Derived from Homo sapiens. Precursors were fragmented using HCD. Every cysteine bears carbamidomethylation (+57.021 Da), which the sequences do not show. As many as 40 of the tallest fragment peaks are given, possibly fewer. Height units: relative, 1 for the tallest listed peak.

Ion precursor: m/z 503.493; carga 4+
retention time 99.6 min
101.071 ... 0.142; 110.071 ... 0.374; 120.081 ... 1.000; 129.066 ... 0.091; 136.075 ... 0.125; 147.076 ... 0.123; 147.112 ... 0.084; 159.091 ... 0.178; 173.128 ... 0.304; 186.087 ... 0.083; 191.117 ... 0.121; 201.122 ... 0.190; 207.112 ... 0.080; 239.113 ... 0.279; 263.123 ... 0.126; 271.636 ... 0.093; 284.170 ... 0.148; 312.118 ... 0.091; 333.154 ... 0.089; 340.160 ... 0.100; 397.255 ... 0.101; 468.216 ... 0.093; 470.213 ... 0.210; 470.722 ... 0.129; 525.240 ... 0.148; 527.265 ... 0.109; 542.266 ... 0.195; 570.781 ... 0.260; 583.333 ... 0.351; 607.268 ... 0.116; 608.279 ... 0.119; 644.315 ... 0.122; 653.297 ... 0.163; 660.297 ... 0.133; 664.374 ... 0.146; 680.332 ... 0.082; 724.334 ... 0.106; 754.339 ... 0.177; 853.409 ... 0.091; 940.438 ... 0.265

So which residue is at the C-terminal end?
Glutamine (Q).

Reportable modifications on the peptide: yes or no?
No modification to report.

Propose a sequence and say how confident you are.
THTQGQAFSLSVFHHWQ - high

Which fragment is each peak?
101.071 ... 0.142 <imm Q>; 110.071 ... 0.374 <imm H>; 120.081 ... 1.000 <imm F>; 129.066 ... 0.091 <y(1)-H2O>; 136.075 ... 0.125 <?>; 147.076 ... 0.123 <y(1)>; 147.112 ... 0.084 <?>; 159.091 ... 0.178 <imm W>; 173.128 ... 0.304 <int(SL-CO)>; 186.087 ... 0.083 <int(QG)>; 191.117 ... 0.121 <?>; 201.122 ... 0.190 <int(SL)>; 207.112 ... 0.080 <?>; 239.113 ... 0.279 <b(2)>; 263.123 ... 0.126 <b(5)++>; 271.636 ... 0.093 <?>; 284.170 ... 0.148 <?>; 312.118 ... 0.091 <?>; 333.154 ... 0.089 <y(2)>; 340.160 ... 0.100 <b(3)>; 397.255 ... 0.101 <?>; 468.216 ... 0.093 <b(4)>; 470.213 ... 0.210 <y(3)>; 470.722 ... 0.129 <y(7)++>; 525.240 ... 0.148 <b(5)>; 527.265 ... 0.109 <y(8)++>; 542.266 ... 0.195 <?>; 570.781 ... 0.260 <y(9)++>; 583.333 ... 0.351 <?>; 607.268 ... 0.116 <y(4)>; 608.279 ... 0.119 <?>; 644.315 ... 0.122 <y(10)++>; 653.297 ... 0.163 <b(6)>; 660.297 ... 0.133 <?>; 664.374 ... 0.146 <?>; 680.332 ... 0.082 <?>; 724.334 ... 0.106 <b(7)>; 754.339 ... 0.177 <y(5)>; 853.409 ... 0.091 <y(6)>; 940.438 ... 0.265 <y(7)>